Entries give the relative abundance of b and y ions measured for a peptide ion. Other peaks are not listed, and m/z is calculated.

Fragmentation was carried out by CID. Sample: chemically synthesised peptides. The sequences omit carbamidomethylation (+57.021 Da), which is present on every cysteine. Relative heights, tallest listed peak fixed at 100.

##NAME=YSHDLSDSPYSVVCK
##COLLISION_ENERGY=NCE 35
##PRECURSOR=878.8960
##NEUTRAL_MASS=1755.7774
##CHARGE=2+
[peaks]
m/z 307.143: 8 <y2>;
m/z 388.162: 4 <b3>;
m/z 406.212: 11 <y3>;
m/z 453.185: 2 <b8++>;
m/z 503.188: 13 <b4>;
m/z 505.280: 4 <y4>;
m/z 592.312: 9 <y5>;
m/z 616.273: 23 <b5>;
m/z 685.319: 5 <y12++>;
m/z 703.305: 9 <b6>;
m/z 725.828: 1 <b13++>;
m/z 753.848: 100 <y13++>;
m/z 755.376: 4 <y6>;
m/z 797.364: 9 <y14++>;
m/z 805.843: 3 <b14++>;
m/z 818.332: 28 <b7>;
m/z 852.428: 36 <y7>;
m/z 905.364: 14 <b8>;
m/z 939.460: 50 <y8>;
m/z 1002.416: 1 <b9>;
m/z 1054.487: 23 <y9>;
m/z 1141.519: 63 <y10>;
m/z 1165.480: 8 <b10>;
m/z 1252.512: 4 <b11>;
m/z 1254.604: 29 <y11>;
m/z 1351.580: 17 <b12>;
m/z 1369.630: 29 <y12>;
m/z 1450.649: 21 <b13>;
m/z 1506.689: 1 <y13>;
m/z 1610.679: 4 <b14>

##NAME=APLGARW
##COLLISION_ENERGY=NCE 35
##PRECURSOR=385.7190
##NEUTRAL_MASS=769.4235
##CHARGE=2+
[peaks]
m/z 169.097: 16 <b2>;
m/z 205.097: 4 <y1>;
m/z 282.181: 10 <b3>;
m/z 283.674: 2 <b6++>;
m/z 301.674: 19 <y5++>;
m/z 339.203: 3 <b4>;
m/z 350.200: 100 <y6++>;
m/z 361.198: 2 <y2>;
m/z 432.235: 6 <y3>;
m/z 489.257: 41 <y4>;
m/z 566.341: 5 <b6>;
m/z 602.341: 43 <y5>;
m/z 699.394: 2 <y6>

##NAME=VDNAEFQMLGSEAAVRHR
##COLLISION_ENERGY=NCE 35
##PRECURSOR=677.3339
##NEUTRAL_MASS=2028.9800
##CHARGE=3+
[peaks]
m/z 215.103: 4 <b2>;
m/z 312.178: 2 <y2>;
m/z 329.146: 6 <b3>;
m/z 355.214: 5 <y6++>;
m/z 400.183: 9 <b4>;
m/z 419.736: 1 <y7++>;
m/z 463.252: 3 <y8++>;
m/z 491.762: 20 <y9++>;
m/z 529.225: 7 <b5>;
m/z 548.305: 10 <y10++>;
m/z 613.825: 19 <y11++>;
m/z 638.385: 2 <y5>;
m/z 751.388: 100 <y13++>;
m/z 804.352: 2 <b7>;
m/z 815.910: 96 <y14++>;
m/z 851.428: 41 <y15++>;
m/z 908.450: 70 <y16++>;
m/z 928.441: 3 <b17++>;
m/z 935.393: 1 <b8>;
m/z 965.963: 62 <y17++>;
m/z 1048.477: 2 <b9>

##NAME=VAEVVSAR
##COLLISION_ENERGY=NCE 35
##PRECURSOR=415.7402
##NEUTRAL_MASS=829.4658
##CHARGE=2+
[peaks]
m/z 171.113: 49 <b2>;
m/z 175.119: 4 <y1>;
m/z 216.632: 3 <y4++>;
m/z 246.156: 11 <y2>;
m/z 300.155: 35 <b3>;
m/z 330.687: 15 <y6++>;
m/z 333.188: 55 <y3>;
m/z 366.206: 4 <y7++>;
m/z 399.224: 52 <b4>;
m/z 432.257: 88 <y4>;
m/z 498.292: 26 <b5>;
m/z 531.325: 57 <y5>;
m/z 585.324: 5 <b6>;
m/z 660.367: 100 <y6>;
m/z 731.405: 13 <y7>

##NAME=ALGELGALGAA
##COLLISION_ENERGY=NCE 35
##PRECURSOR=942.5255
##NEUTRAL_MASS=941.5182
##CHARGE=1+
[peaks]
m/z 459.256: 1 <y6>;
m/z 484.277: 1 <b5>;
m/z 541.298: 3 <b6>;
m/z 572.340: 4 <y7>;
m/z 612.335: 10 <b7>;
m/z 701.383: 3 <y8>;
m/z 725.419: 26 <b8>;
m/z 758.404: 8 <y9>;
m/z 782.441: 18 <b9>;
m/z 853.478: 100 <b10>;
m/z 871.488: 9 <y10>

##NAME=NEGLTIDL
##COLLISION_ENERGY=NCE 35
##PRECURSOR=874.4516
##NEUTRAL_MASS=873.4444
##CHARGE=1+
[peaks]
m/z 301.114: 14 <b3>;
m/z 360.213: 2 <y3>;
m/z 414.198: 25 <b4>;
m/z 461.261: 12 <y4>;
m/z 515.246: 38 <b5>;
m/z 574.345: 5 <y5>;
m/z 628.330: 93 <b6>;
m/z 631.366: 21 <y6>;
m/z 743.357: 100 <b7>;
m/z 760.409: 14 <y7>

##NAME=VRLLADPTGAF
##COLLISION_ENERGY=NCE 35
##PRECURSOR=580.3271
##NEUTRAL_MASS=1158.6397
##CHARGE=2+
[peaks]
m/z 166.086: 3 <y1>;
m/z 237.123: 3 <y2>;
m/z 256.177: 2 <b2>;
m/z 294.145: 2 <y3>;
m/z 369.261: 1 <b3>;
m/z 462.269: 10 <b9++>;
m/z 482.345: 5 <b4>;
m/z 492.245: 21 <y5>;
m/z 497.788: 100 <b10++>;
m/z 553.382: 12 <b5>;
m/z 607.272: 10 <y6>;
m/z 668.409: 22 <b6>;
m/z 678.309: 4 <y7>;
m/z 866.509: 8 <b8>;
m/z 904.477: 3 <y9>;
m/z 923.531: 8 <b9>;
m/z 994.568: 22 <b10>

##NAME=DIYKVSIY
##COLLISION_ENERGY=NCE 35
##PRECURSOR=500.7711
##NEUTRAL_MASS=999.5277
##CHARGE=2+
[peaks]
m/z 182.081: 17 <y1>;
m/z 229.118: 31 <b2>;
m/z 295.165: 4 <y2>;
m/z 382.197: 2 <y3>;
m/z 386.716: 3 <y6++>;
m/z 392.182: 5 <b3>;
m/z 410.234: 2 <b7++>;
m/z 481.266: 7 <y4>;
m/z 520.277: 3 <b4>;
m/z 609.361: 10 <y5>;
m/z 619.345: 4 <b5>;
m/z 706.377: 6 <b6>;
m/z 772.424: 100 <y6>;
m/z 819.461: 35 <b7>

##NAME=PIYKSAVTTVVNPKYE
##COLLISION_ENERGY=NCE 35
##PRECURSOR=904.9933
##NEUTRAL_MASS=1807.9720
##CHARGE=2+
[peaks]
m/z 311.124: 3 <y2>;
m/z 374.207: 10 <b3>;
m/z 439.219: 14 <y3>;
m/z 502.302: 16 <b4>;
m/z 530.805: 2 <b10++>;
m/z 536.271: 70 <y4>;
m/z 580.340: 2 <b11++>;
m/z 589.334: 6 <b5>;
m/z 637.361: 5 <b12++>;
m/z 650.314: 35 <y5>;
m/z 654.346: 2 <y12++>;
m/z 660.372: 14 <b6>;
m/z 685.888: 3 <b13++>;
m/z 718.393: 10 <y13++>;
m/z 749.383: 40 <y6>;
m/z 759.440: 56 <b7>;
m/z 799.925: 27 <y14++>;
m/z 831.467: 100 <b15++>;
m/z 848.451: 25 <y7>;
m/z 856.467: 10 <y15++>;
m/z 860.488: 17 <b8>;
m/z 949.499: 24 <y8>;
m/z 961.535: 13 <b9>;
m/z 1050.547: 46 <y9>;
m/z 1060.604: 33 <b10>;
m/z 1149.615: 21 <y10>;
m/z 1159.672: 49 <b11>;
m/z 1220.652: 19 <y11>;
m/z 1273.715: 81 <b12>;
m/z 1307.684: 43 <y12>;
m/z 1435.779: 10 <y13>;
m/z 1498.863: 2 <b14>;
m/z 1598.842: 3 <y14>

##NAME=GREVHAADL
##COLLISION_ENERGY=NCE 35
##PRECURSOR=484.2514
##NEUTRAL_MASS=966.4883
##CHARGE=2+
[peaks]
m/z 247.129: 7 <y2>;
m/z 290.154: 10 <b5++>;
m/z 318.166: 2 <y3>;
m/z 325.672: 27 <b6++>;
m/z 343.172: 3 <b3>;
m/z 361.191: 41 <b7++>;
m/z 389.203: 4 <y4>;
m/z 418.704: 100 <b8++>;
m/z 442.241: 9 <b4>;
m/z 455.741: 2 <y8++>;
m/z 526.262: 4 <y5>;
m/z 579.300: 18 <b5>;
m/z 625.330: 2 <y6>;
m/z 650.337: 8 <b6>;
m/z 721.374: 5 <b7>;
m/z 754.373: 3 <y7>

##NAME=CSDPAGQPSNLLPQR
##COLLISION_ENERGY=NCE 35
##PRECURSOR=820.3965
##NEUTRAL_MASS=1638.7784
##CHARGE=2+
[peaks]
m/z 363.097: 5 <b3>;
m/z 400.230: 69 <y3>;
m/z 513.314: 21 <y4>;
m/z 531.187: 5 <b5>;
m/z 588.208: 4 <b6>;
m/z 626.398: 4 <y5>;
m/z 639.352: 27 <y12++>;
m/z 696.865: 10 <y13++>;
m/z 716.267: 69 <b7>;
m/z 740.441: 5 <y6>;
m/z 827.473: 1 <y7>;
m/z 900.352: 2 <b9>;
m/z 924.526: 100 <y8>;
m/z 1014.395: 3 <b10>;
m/z 1052.585: 5 <y9>;
m/z 1109.606: 15 <y10>;
m/z 1127.479: 14 <b11>;
m/z 1180.643: 1 <y11>;
m/z 1240.563: 66 <b12>;
m/z 1277.696: 14 <y12>;
m/z 1392.723: 2 <y13>;
m/z 1465.674: 2 <b14>

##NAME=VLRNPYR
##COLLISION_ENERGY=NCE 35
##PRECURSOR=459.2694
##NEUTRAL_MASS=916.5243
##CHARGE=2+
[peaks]
m/z 175.119: 60 <y1>;
m/z 213.160: 10 <b2>;
m/z 242.156: 1 <b4++>;
m/z 290.682: 5 <b5++>;
m/z 338.182: 4 <y2>;
m/z 353.193: 14 <y5++>;
m/z 369.261: 28 <b3>;
m/z 372.214: 5 <b6++>;
m/z 409.735: 10 <y6++>;
m/z 435.235: 50 <y3>;
m/z 483.304: 29 <b4>;
m/z 549.278: 58 <y4>;
m/z 580.357: 6 <b5>;
m/z 705.379: 4 <y5>;
m/z 743.420: 100 <b6>

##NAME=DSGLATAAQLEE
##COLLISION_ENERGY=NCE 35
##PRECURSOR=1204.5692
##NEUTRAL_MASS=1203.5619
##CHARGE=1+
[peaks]
m/z 444.209: 1 <b5>;
m/z 518.246: 6 <y4>;
m/z 545.257: 2 <b6>;
m/z 589.283: 10 <y5>;
m/z 616.294: 9 <b7>;
m/z 660.320: 6 <y6>;
m/z 687.331: 21 <b8>;
m/z 761.368: 17 <y7>;
m/z 815.389: 33 <b9>;
m/z 832.405: 9 <y8>;
m/z 928.473: 100 <b10>;
m/z 945.489: 2 <y9>;
m/z 1002.510: 3 <y10>;
m/z 1057.516: 77 <b11>;
m/z 1089.542: 3 <y11>